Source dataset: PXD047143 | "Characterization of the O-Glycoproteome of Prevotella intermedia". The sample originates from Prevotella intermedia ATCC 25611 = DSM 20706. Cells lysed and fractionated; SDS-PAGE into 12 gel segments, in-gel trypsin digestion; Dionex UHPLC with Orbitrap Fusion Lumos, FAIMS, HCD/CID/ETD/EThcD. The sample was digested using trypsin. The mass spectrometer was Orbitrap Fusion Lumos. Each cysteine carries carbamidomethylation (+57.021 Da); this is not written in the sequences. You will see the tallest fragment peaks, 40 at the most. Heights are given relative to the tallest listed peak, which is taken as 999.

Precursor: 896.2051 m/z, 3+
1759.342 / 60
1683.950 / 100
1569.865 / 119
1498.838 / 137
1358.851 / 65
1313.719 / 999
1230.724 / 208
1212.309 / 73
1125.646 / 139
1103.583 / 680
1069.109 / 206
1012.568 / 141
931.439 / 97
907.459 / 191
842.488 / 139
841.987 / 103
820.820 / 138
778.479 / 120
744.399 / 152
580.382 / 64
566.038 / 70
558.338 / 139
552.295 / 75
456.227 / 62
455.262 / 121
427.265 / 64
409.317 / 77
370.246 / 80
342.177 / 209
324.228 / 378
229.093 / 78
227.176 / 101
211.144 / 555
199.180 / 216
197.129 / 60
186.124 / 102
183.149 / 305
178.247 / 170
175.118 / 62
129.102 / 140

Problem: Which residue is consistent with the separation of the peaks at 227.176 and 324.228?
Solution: Difference 97.052, in line with proline (P) (residue mass 97.053).

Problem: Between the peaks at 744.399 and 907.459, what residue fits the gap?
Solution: The gap is 163.060, which matches tyrosine (Y), residue mass 163.063.

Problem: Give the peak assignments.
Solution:
y1 175.118
int. IP-CO 183.149
int. GK 186.124
int. PV 197.129
a2 199.180
int. IP 211.144
b2 227.176
int. NN 229.093
b3 324.228
int. INN 342.177
int. LAGK 370.246
int. IINN 455.262
y10^2 552.295
y5 558.338
y7 744.399
y23^3 820.820
y16^2 841.987
y16^2 13C 842.488
y8 907.459
y19^2 1012.568
y20^2 1069.109
y10 1103.583
y21^2 1125.646
y23^2 1230.724
y12 1313.719
y14 1498.838
y15 1569.865

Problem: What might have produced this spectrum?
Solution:
- LIPLIINNILAGKPLPVYGEGLNVR: 0.99